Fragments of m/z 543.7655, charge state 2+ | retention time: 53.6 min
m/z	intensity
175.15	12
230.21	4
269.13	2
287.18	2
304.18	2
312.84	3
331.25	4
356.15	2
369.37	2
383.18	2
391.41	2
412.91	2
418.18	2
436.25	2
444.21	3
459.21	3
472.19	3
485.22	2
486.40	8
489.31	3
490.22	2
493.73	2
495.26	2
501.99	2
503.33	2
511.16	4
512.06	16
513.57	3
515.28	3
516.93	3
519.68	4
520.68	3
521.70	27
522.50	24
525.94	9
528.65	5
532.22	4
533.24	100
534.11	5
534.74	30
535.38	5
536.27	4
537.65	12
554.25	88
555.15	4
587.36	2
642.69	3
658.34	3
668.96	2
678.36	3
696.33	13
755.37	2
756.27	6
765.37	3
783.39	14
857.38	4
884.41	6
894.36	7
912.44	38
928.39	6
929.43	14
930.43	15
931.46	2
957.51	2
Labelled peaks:
175.15: y1
304.18: y2
554.25: y4
756.27: y6
331.25: b1
418.18: b2
533.24: b3
696.33: b4
783.39: b5
912.44: b6
287.18: y2-NH3
515.28: b3-H2O
678.36: b4-H2O
765.37: b5-H2O
894.36: b6-H2O
755.37: a5
884.41: a6
534.74: parent-H2O 2+
534.11: b3 isotope
555.15: y4 isotope
Interpretation: (+229.16)-TSDYSER
P(correct): 0.99
PTMs: a TMT 6/10/11-plex tag on the N-terminus
Chemical formula: C42[13C]4H72N11[15N]O18
Precursor mass error: -2.5 ppm
Bond coverage: 6 of 6
Protein: UDP-glucuronosyltransferase (Ugt2b34l1, F1LTB8)
Residues: 120-126
Protein's organism: Rattus norvegicus
Observed mass: 1085.516 Da
Order taken from the database: none

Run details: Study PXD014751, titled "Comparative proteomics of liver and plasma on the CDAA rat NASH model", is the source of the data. Sample species: Rattus norvegicus. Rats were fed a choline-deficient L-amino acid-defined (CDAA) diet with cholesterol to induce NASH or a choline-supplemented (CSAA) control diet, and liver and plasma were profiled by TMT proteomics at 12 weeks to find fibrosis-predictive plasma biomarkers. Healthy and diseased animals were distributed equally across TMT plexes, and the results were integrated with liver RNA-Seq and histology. Cleavage enzyme: trypsin. Setup: Orbitrap Fusion Lumos, CID. Fragment masses are of low resolution, good to about 0.5 m/z.